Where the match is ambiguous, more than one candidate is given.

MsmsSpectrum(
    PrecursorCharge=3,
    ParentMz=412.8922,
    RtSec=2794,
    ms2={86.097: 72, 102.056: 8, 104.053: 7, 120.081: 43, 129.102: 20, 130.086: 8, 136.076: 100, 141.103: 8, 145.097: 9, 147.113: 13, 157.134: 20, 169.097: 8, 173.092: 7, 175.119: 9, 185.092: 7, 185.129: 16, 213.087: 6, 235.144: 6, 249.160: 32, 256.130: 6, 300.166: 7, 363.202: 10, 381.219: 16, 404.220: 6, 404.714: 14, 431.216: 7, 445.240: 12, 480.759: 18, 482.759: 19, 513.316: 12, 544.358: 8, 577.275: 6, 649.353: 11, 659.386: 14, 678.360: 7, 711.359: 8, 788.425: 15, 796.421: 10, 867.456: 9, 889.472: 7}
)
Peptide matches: {"YLATEDQIRK": "very high, 99%"}
Mods: none
Chemical formula: C54H89N15O18
Matched intensity: 61%
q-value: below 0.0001
Annotation: [(86.10, "L/I immonium"), (102.06, "E immonium"), (129.10, "y1-H2O+"), (130.09, "y1-NH3+"), (136.08, "Y immonium"), (145.10, "internal AT-CO"), (147.11, "y1+"), (157.13, "internal LA-CO"), (173.09, "internal AT"), (185.13, "internal LA"), (249.16, "a2+"), (445.24, "y7++"), (480.76, "y8++"), (544.36, "y4+"), (659.39, "y5+"), (788.43, "y6+"), (889.47, "y7+")]

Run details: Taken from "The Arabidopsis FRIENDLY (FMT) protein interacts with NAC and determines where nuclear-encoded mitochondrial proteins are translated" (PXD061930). The material is from Arabidopsis thaliana. The digest was prepared with trypsin. The measurements were made on Q Exactive Plus.